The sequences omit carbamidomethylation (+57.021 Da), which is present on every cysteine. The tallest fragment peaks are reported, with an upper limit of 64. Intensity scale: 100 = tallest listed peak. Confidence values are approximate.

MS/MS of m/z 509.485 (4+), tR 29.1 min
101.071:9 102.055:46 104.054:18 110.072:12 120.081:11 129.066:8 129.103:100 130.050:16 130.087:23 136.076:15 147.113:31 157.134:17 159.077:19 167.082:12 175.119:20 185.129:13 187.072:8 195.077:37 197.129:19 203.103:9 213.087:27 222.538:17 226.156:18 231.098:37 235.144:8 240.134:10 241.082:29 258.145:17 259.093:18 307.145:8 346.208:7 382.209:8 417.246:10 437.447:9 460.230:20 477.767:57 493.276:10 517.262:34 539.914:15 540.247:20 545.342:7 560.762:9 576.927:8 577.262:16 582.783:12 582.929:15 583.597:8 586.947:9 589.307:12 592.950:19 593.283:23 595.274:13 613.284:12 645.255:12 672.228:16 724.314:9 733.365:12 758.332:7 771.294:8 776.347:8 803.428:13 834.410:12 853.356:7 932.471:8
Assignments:
m/z 101.071: imm Q
m/z 102.055: a(1)
m/z 104.054: imm M
m/z 129.103: y(1)-H2O
m/z 130.087: y(1)-NH3
m/z 147.113: y(1)
m/z 231.098: a(2)
m/z 241.082: b(2)-H2O
m/z 258.145: y(2)-NH3
m/z 259.093: b(2)
m/z 307.145: b(5)^2+
m/z 346.208: y(3)
m/z 417.246: y(4)
m/z 517.262: y(9)^2+
m/z 545.342: y(5)
m/z 582.783: y(10)^2+
m/z 592.950: y(15)^3+
m/z 593.283: y(15)^3+ 13C
m/z 595.274: b(5)-H2O
m/z 613.284: b(5)
m/z 724.314: b(6)-H2O
m/z 776.347: y(13)^2+
m/z 803.428: y(7)
m/z 853.356: b(7)-H2O
m/z 932.471: y(8)
Possible peptides:
#1 EEPKEEEMTEEEKAAQK	99%
Modifications: none
Backbone bonds with an ion: 11 of 16
Species: Homo sapiens

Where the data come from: Species: Homo sapiens. Conditions of this sample: material: bladder tissue; method: LC-MS/MS, Q Exactive HF. Digestion enzyme: trypsin. Fragmentation | HCD.